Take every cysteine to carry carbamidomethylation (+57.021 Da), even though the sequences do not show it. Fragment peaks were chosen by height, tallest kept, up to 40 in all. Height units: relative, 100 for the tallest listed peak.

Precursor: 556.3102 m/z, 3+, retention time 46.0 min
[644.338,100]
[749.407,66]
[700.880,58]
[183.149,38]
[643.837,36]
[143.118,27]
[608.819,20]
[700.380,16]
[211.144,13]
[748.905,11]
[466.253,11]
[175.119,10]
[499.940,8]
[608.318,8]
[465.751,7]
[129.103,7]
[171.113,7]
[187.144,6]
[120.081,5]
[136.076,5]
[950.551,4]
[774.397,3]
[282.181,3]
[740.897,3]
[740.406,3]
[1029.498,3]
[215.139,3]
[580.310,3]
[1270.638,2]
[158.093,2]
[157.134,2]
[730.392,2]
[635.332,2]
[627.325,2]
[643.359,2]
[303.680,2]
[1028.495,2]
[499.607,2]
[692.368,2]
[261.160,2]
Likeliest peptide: AVPLAGIDRFAFYAR
Match confidence: high
Competing matches: n/a
Modifications: none
Error: +5.8 ppm
Share of listed intensity explained: 29%
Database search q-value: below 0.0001
Order not fixed by the main ion series: A1-V2, G6-D8, A11-A14
What each peak is:
120.08 → immonium F
136.08 → immonium Y
143.12 → a2+
158.09 → y1-NH3+
171.11 → b2+
175.12 → y1+
282.18 → int. PLA
465.75 → y7++
499.61 → y13+++
608.32 → y10++
627.33 → y5+
643.84 → y11++
700.38 → y12++
748.91 → y13++
774.40 → y6+
1028.50 → y8-NH3+

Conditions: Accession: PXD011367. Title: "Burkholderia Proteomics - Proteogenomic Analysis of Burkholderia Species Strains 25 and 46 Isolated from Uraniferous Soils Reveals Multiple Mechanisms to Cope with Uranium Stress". Material from Burkholderia sp. H5.7(2011) was analysed. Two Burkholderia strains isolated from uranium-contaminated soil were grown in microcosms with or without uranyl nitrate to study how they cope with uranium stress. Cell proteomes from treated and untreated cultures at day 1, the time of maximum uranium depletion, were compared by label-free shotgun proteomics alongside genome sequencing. Sample conditions: strain: SRS-46; genome: SAMN08567954; material: cells; treatment: untreated (no uranium); dose: 0 µM uranium; time: 1 day; medium: 4 M medium with 0.04% yeast extract. Digest: trypsin. Tandem mass spectra were obtained on Q Exactive.